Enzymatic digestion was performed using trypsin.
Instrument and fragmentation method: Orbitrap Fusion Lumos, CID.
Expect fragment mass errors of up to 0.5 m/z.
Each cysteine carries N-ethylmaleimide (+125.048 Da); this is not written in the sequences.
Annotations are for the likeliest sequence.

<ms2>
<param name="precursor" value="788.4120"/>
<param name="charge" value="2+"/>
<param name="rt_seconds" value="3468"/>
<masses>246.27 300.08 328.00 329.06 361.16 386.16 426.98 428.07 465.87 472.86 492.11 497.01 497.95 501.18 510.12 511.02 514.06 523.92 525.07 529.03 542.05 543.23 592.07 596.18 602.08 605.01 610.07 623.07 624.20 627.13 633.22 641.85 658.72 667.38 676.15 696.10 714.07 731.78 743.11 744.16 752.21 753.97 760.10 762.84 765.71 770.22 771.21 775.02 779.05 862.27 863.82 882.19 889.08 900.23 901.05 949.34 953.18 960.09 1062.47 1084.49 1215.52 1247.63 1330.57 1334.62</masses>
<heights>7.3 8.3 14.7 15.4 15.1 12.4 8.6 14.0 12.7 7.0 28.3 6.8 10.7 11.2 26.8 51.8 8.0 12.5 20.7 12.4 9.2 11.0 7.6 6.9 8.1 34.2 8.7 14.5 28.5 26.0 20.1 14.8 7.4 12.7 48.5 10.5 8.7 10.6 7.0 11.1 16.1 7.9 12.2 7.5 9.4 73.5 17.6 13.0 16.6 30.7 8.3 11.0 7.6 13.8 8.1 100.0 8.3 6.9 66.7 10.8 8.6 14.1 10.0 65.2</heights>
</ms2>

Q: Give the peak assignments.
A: 949.34 = y9; 1062.47 = y10; 1334.62 = y13; 676.15 = y6; 605.01 = y5; 862.27 = y8; 624.20 = y12(2+); 492.11 = y4; 627.13 = b6; 329.06 = b3; 361.16 = y3; 1247.63 = y12; 900.23 = b9; 386.16 = b4; 1084.49 = b11; 731.78 = y14(2+); 1330.57 = b13; 610.07 = b6-NH3; 714.07 = b7; 1215.52 = b12; 901.05 = b9+i; 514.06 = b5; 658.72 = y13-H2O(2+); 246.27 = y2; 596.18 = y11(2+); 497.01 = b5-NH3

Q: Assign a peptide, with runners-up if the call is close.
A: LQSGQISSVALMDAR
Chance of being right: 0.99
Next best: none

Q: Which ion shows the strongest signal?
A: Peak at m/z 949.34, assigned y9: the last 9 residues (SSVALMDAR), charge 1+.

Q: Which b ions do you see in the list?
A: b3, b4, b5, b6, b7, b9, b11, b12 and b13.